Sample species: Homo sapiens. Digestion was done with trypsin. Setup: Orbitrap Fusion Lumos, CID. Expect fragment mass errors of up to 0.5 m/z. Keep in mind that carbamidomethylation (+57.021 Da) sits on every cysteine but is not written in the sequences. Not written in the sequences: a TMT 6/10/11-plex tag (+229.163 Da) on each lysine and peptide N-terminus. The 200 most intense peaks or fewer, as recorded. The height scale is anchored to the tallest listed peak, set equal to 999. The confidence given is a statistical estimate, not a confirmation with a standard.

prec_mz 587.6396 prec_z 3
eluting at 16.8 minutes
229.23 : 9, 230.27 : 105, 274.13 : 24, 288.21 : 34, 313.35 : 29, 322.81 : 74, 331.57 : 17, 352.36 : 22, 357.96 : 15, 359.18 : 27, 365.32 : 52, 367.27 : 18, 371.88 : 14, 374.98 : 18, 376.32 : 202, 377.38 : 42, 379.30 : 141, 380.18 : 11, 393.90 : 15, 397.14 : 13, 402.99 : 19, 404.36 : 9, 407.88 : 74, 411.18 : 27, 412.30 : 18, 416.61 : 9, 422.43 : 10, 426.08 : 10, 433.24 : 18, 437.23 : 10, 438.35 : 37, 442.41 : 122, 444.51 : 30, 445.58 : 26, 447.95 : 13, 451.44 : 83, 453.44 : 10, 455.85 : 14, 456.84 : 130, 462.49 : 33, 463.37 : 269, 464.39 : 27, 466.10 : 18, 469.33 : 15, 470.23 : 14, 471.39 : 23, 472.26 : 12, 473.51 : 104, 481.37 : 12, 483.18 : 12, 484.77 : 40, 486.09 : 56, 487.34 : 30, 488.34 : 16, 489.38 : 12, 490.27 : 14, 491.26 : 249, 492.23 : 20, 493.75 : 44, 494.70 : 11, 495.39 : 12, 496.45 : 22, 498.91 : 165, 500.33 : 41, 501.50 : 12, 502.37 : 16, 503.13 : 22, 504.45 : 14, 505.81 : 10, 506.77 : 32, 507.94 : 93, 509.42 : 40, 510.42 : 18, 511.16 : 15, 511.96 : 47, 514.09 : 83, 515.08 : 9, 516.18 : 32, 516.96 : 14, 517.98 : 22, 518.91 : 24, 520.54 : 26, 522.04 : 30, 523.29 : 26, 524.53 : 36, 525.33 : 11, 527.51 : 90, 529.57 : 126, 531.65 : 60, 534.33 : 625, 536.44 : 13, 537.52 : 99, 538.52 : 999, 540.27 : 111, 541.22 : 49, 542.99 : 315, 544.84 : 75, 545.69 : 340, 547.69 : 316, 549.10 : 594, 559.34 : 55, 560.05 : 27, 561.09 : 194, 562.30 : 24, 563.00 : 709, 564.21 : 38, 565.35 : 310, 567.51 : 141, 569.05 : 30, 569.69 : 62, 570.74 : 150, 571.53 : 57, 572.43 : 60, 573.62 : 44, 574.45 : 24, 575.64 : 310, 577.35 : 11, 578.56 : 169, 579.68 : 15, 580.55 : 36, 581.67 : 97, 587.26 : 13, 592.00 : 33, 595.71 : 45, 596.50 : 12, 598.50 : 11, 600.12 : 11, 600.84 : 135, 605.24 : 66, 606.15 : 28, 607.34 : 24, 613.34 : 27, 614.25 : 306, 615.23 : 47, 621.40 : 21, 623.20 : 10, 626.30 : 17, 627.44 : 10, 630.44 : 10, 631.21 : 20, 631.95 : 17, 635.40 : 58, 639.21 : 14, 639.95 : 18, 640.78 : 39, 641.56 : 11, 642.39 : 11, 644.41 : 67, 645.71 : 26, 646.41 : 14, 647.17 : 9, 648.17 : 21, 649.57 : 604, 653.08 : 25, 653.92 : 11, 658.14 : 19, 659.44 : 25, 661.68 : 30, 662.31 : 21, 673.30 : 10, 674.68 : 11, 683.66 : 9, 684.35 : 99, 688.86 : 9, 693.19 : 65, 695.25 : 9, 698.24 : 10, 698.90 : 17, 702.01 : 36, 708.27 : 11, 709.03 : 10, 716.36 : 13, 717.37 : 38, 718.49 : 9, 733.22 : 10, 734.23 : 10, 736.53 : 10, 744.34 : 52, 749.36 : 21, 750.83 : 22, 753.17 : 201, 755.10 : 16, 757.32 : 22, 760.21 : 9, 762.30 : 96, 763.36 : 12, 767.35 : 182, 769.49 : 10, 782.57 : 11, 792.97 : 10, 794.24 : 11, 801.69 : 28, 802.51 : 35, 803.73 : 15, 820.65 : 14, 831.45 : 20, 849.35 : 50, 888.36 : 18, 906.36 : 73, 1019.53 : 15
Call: HAHS(ph)LGSLDASK
Confidence: 99%
Close rivals: none in contention
Formula: C67[13C]8H124N19[15N]2O25P
Theoretical neutral mass: 1759.9024 Da
Matched intensity: 28%
Protein: Isoform 3 of Ligand-dependent corepressor (LCOR, Q96JN0-3)
Residues: 1045-1056
Order not shown by the fragments: H1-A2, H3-G6
What each peak is: {"376.32": "y1", "377.38": "y1+i", "379.30": "b5-H3PO4^2", "407.88": "b6-H3PO4^2", "438.35": "b2", "451.44": "b7-H3PO4^2", "456.84": "b6^2", "463.37": "y2", "464.39": "y2+i", "491.26": "b7-H2O^2", "507.94": "b8-H3PO4^2", "534.33": "y3", "565.35": "b9-H3PO4^2", "581.67": "p-H2O^3", "600.84": "b10-H3PO4^2", "614.25": "b9^2", "649.57": "y4", "684.35": "b11-H2O^2", "762.30": "y5", "763.36": "y5+i"}